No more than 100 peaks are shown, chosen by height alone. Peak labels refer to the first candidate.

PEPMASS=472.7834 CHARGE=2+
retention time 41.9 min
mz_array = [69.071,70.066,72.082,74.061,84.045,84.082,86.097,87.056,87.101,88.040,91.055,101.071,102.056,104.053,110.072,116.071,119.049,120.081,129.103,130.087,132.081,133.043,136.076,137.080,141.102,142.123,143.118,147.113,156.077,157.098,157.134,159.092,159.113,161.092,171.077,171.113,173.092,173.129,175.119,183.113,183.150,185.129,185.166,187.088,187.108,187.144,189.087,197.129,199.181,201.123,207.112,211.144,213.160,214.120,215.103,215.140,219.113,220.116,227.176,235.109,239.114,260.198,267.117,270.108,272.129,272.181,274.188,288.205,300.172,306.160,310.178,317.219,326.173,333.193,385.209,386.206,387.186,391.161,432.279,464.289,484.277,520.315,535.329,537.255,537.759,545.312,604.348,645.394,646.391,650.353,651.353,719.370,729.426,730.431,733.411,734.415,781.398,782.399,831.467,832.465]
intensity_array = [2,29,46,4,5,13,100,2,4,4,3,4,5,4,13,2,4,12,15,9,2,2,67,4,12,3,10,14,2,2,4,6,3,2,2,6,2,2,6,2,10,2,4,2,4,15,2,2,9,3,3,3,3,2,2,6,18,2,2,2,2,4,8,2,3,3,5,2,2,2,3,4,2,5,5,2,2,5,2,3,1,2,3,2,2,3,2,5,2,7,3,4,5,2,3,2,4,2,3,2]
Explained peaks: y(1) at 147.113, y(2) at 260.198, y(4) at 432.279, y(6) at 645.394, y(7) at 831.467, b(2) at 300.172, y(1)-H2O at 129.103, y(1)-NH3 at 130.087, a(2) at 272.181, int NVAT at 386.206, V immonium at 72.082, T immonium at 74.061, K-NH3 immonium at 84.082, L/I immonium at 86.097, N immonium at 87.056, W immonium at 159.092, L/I immonium 13C at 87.101, y(7) 13C at 832.465
Leading candidate: IWNVATLK (secure)
Monoisotopic mass: 943.5491 Da | Precursor error: +3.3 ppm | Explained intensity: 36% | Cleavages seen: 5 of 7

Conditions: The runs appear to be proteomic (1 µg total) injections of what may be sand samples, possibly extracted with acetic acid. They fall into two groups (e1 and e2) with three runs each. The protease here was trypsin. These are HCD spectra.